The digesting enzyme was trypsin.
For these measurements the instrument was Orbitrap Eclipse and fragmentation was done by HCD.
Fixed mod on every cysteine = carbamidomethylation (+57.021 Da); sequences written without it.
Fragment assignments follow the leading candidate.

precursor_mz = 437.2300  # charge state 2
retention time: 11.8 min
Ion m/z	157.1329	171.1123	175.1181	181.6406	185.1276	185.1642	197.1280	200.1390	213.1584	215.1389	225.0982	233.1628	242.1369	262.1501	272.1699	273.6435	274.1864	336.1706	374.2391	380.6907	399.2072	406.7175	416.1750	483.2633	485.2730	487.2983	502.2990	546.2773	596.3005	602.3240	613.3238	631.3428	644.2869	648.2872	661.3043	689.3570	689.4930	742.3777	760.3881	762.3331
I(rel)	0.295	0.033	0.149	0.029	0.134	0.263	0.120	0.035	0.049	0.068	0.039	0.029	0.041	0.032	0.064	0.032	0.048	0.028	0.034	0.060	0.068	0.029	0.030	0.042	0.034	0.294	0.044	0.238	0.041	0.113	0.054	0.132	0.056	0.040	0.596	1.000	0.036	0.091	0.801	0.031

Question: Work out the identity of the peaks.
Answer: 175.1181 is y1; 185.1642 is a2; 213.1584 is b2; 225.0982 is int. HS; 262.1501 is y2; 273.6435 is y4²⁺; 380.6907 is y6²⁺; 399.2072 is y3; 546.2773 is y4; 644.2869 is y5-NH3; 661.3043 is y5

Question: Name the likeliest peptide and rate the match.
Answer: IVDFHSR, 99%

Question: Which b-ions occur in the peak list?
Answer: b2.

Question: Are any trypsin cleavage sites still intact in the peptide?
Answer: There are none.

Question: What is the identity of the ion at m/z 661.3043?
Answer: Assignment for m/z 661.3043: y5, i.e. the last 5 residues (DFHSR), charge 1+.